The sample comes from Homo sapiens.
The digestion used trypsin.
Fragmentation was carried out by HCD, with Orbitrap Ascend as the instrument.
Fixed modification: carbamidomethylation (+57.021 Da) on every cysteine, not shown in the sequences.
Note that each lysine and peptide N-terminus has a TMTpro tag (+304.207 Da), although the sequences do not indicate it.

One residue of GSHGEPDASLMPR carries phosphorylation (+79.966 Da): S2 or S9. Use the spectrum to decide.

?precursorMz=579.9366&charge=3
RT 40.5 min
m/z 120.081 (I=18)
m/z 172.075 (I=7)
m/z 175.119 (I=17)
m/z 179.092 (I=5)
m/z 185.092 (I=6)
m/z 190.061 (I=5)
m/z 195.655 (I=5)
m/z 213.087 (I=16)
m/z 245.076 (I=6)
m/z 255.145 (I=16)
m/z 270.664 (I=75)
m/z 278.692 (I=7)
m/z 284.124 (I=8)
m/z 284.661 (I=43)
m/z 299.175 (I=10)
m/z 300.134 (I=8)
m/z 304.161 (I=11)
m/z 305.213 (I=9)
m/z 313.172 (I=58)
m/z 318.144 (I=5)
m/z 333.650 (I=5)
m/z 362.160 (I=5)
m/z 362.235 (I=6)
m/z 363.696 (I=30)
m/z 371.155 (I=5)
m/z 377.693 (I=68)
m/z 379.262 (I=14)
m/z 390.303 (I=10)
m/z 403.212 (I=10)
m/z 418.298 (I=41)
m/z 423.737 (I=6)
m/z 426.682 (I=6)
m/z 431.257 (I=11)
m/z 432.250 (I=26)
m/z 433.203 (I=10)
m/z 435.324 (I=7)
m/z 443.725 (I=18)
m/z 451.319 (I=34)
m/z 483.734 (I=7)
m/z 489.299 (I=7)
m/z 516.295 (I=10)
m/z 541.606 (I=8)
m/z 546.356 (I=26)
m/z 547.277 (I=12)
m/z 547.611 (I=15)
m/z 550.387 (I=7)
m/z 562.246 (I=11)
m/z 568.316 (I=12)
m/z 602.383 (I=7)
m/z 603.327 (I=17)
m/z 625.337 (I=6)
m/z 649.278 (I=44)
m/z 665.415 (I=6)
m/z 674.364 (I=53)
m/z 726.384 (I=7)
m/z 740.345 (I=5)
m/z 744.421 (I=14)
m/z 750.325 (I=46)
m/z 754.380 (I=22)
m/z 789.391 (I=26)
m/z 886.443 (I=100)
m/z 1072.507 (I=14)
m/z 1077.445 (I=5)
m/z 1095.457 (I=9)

The site of modification is S2; the peptide is GS(+79.97)HGEPDASLMPR. With the modification on S2 there is a fit to y6 at 674.364, y7 at 789.391 and y8 at 886.443; with it on S9 there is not.

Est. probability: 99%
Ions assigned:
y1	175.119
internal-PD-CO	185.092
internal-PD	213.087
y2-NH3	255.145
internal-GEP	284.124
b3-H3PO4++	284.661
tag ion	305.213
b4-H3PO4++	313.172
b3++	333.650
b4++	362.160
b1	362.235
internal-PDAS	371.155
b5-H3PO4++	377.693
y3	403.212
b5++	426.682
b2-H3PO4	431.257
y8++	443.725
b7-H3PO4++	483.734
y4	516.295
prec-H3PO4+++	547.277
prec-H3PO4+++ M+1	547.611
b3-H3PO4	568.316
y5	603.327
b4-H3PO4	625.337
y6	674.364
b5-H3PO4	754.380
y7	789.391
y8	886.443
y10	1072.507